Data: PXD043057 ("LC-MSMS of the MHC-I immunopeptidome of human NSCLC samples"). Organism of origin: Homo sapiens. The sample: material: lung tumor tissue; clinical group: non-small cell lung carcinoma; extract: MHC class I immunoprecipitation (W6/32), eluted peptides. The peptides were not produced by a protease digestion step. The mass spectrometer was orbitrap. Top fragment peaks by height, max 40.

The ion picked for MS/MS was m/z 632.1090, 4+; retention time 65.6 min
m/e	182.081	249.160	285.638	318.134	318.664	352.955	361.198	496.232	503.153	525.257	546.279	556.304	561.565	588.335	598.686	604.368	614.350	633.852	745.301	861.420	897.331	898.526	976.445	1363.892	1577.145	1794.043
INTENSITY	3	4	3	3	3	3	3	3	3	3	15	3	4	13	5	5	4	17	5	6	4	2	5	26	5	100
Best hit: KGIRPKKKTNLVWDEVSGQWR 0.90
Chemical formula: C114H185N35O30
Mass error: +1.7 ppm
Share of listed intensity explained: 64%
From protein: Ribosome biogenesis regulatory protein homolog (RRS1, Q15050)
Organism: Homo sapiens
Labelled peaks: 361.20 is y2 | 546.28 is y4 | 598.69 is b15+++ | 861.42 is y7 | 976.45 is y8 | 1363.89 is b12 | 1794.04 is b15